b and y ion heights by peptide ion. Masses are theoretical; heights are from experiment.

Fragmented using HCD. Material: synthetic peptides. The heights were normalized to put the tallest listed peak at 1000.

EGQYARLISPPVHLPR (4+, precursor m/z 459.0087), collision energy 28
175.12 | 20 [y_1+]
261.66 | 160 [y_4++]
272.17 | 70 [y_2+]
272.50 | 20 [y_7+++]
301.51 | 30 [y_8+++]
311.20 | 10 [y_5++]
359.72 | 140 [y_6++]
385.26 | 110 [y_3+]
408.25 | 800 [y_7++]
428.93 | 300 [y_11+++]
451.76 | 630 [y_8++]
452.61 | 1000 [y_12+++]
506.97 | 800 [y_13+++]
508.31 | 40 [y_9++]
522.31 | 190 [y_4+]
549.65 | 50 [y_14+++]
564.85 | 20 [y_10++]
568.66 | 60 [y_15+++]
621.38 | 50 [y_5+]
718.44 | 200 [y_6+]
815.49 | 30 [y_7+]
902.52 | 10 [y_8+]

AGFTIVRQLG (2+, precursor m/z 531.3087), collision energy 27
129.07 | 30 [b_2+]
189.12 | 80 [y_2+]
276.13 | 170 [b_3+]
317.18 | 40 [y_3+]
373.22 | 60 [b_7++]
377.18 | 240 [b_4+]
393.75 | 50 [y_7++]
437.25 | 120 [b_8++]
467.28 | 80 [y_8++]
473.28 | 340 [y_4+]
490.27 | 80 [b_5+]
493.79 | 40 [b_9++]
572.35 | 1000 [y_5+]
685.44 | 610 [y_6+]
745.44 | 120 [b_7+]
786.48 | 690 [y_7+]
873.49 | 260 [b_8+]
933.55 | 40 [y_8+]
990.57 | 50 [y_9+]

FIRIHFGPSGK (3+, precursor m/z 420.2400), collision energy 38
147.11 | 310 [y_1+]
194.61 | 60 [y_4++]
204.13 | 540 [y_2+]
261.16 | 70 [b_2+]
291.17 | 410 [y_3+]
334.21 | 300 [b_5++]
365.19 | 10 [y_7++]
388.22 | 500 [y_4+]
407.74 | 80 [b_6++]
417.26 | 920 [b_3+]
436.25 | 230 [b_7++]
445.24 | 670 [y_5+]
499.78 | 40 [y_9++]
530.34 | 230 [b_4+]
556.32 | 40 [y_10++]
592.31 | 220 [y_6+]
667.40 | 1000 [b_5+]
729.37 | 20 [y_7+]
814.47 | 70 [b_6+]
871.49 | 260 [b_7+]

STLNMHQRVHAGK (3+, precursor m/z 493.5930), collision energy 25
147.11 | 20 [y_1+]
189.09 | 180 [b_2+]
204.13 | 20 [y_2+]
275.17 | 30 [y_3+]
398.23 | 40 [y_7++]
416.21 | 20 [b_4+]
466.76 | 100 [y_8++]
484.74 | 20 [b_8++]
532.28 | 110 [y_9++]
589.30 | 520 [y_10++]
602.80 | 30 [b_10++]
638.32 | 20 [b_11++]
645.85 | 1000 [y_11++]
666.83 | 50 [b_12++]
696.37 | 80 [y_12++]

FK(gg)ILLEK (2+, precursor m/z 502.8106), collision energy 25
147.11 | 480 [y_1+]
276.16 | 370 [y_2+]
389.24 | 480 [y_3+]
390.21 | 460 [b_2+]
429.28 | 120 [y_6++]
615.41 | 1000 [y_5+]
729.47 | 370 [b_5+]
857.55 | 170 [y_6+]
858.51 | 410 [b_6+]

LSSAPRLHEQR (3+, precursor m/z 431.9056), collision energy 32
175.12 | 60 [y_1+]
201.12 | 40 [b_2+]
303.18 | 150 [y_2+]
432.22 | 20 [y_3+]
468.26 | 120 [y_7++]
503.78 | 70 [y_8++]
547.30 | 540 [y_9++]
569.28 | 30 [y_4+]
590.81 | 1000 [y_10++]
682.36 | 30 [y_5+]

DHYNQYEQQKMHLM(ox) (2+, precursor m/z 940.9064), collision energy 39
253.09 | 1000 [b_2+]
279.14 | 50 [y_2+]
416.16 | 260 [b_3+]
530.20 | 100 [b_4+]
547.24 | 80 [y_4+]
658.26 | 80 [b_5+]
675.33 | 30 [y_5+]
821.32 | 30 [b_6+]
950.36 | 20 [b_7+]
1078.42 | 20 [b_8+]
1206.48 | 10 [b_9+]

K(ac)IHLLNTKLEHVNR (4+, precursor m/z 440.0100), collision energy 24
175.12 | 40 [y_1+]
194.62 | 20 [y_3++]
263.15 | 70 [y_4++]
284.20 | 110 [b_2+]
289.16 | 160 [y_2+]
332.86 | 30 [y_8+++]
370.87 | 40 [y_9+++]
381.24 | 70 [b_6++]
384.21 | 150 [y_6++]
388.23 | 260 [y_3+]
421.26 | 240 [b_3+]
431.76 | 30 [b_7++]
446.26 | 110 [y_11+++]
448.26 | 200 [y_7++]
457.27 | 140 [b_11+++]
491.95 | 1000 [y_12+++]
498.78 | 200 [y_8++]
525.29 | 100 [y_4+]
529.64 | 170 [y_13+++]
534.34 | 230 [b_4+]
555.80 | 400 [y_9++]
612.35 | 140 [y_10++]
647.42 | 40 [b_5+]
654.33 | 100 [y_5+]
668.89 | 90 [y_11++]
685.40 | 140 [b_11++]
761.47 | 80 [b_6+]
767.42 | 80 [y_6+]

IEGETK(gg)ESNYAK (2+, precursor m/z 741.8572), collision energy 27
147.11 | 150 [y_1+]
218.15 | 170 [y_2+]
243.13 | 490 [b_2+]
300.16 | 130 [b_3+]
381.21 | 90 [y_3+]
429.20 | 130 [b_4+]
477.24 | 40 [y_7++]
495.26 | 90 [y_4+]
527.76 | 190 [y_8++]
530.25 | 60 [b_5+]
582.29 | 290 [y_5+]
592.28 | 90 [y_9++]
620.79 | 1000 [y_10++]
633.29 | 20 [b_10++]
685.32 | 670 [y_11++]
711.33 | 400 [y_6+]
772.38 | 100 [b_6+]
901.43 | 100 [b_7+]
953.47 | 330 [y_7+]
988.46 | 40 [b_8+]
1054.52 | 540 [y_8+]
1102.50 | 30 [b_9+]
1183.56 | 100 [y_9+]
1240.58 | 800 [y_10+]
1265.56 | 60 [b_10+]
1336.60 | 80 [b_11+]
1369.62 | 100 [y_11+]

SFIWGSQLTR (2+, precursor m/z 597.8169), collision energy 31
175.12 | 40 [y_1+]
235.11 | 510 [b_2+]
276.17 | 30 [y_2+]
348.19 | 100 [b_3+]
389.25 | 20 [y_3+]
424.22 | 50 [y_7++]
480.77 | 20 [y_8++]
517.31 | 30 [y_4+]
534.27 | 40 [b_4+]
604.34 | 100 [y_5+]
661.36 | 760 [y_6+]
847.44 | 1000 [y_7+]
960.53 | 240 [y_8+]

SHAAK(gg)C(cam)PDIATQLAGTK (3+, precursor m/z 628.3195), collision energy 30
147.11 | 80 [y_1+]
225.10 | 740 [b_2+]
248.16 | 30 [y_2+]
296.14 | 270 [b_3+]
305.18 | 140 [y_3+]
359.71 | 30 [y_7++]
367.17 | 170 [b_4+]
376.22 | 230 [y_4+]
385.17 | 160 [b_6++]
433.70 | 30 [b_7++]
489.30 | 190 [y_5+]
491.21 | 320 [b_8++]
547.76 | 150 [b_9++]
557.81 | 160 [y_11++]
583.27 | 50 [b_10++]
609.31 | 160 [b_5+]
617.36 | 160 [y_6+]
633.80 | 20 [b_11++]
637.82 | 50 [y_12++]
697.83 | 30 [b_12++]
718.41 | 630 [y_7+]
754.37 | 20 [b_13++]
758.89 | 40 [y_13++]
769.34 | 290 [b_6+]
789.45 | 1000 [y_8+]
794.41 | 30 [y_14++]
829.93 | 60 [y_15++]
902.53 | 320 [y_9+]
981.42 | 120 [b_8+]
1017.56 | 120 [y_10+]
1094.50 | 10 [b_9+]
1114.61 | 320 [y_11+]
1165.54 | 20 [b_10+]
1274.64 | 50 [y_12+]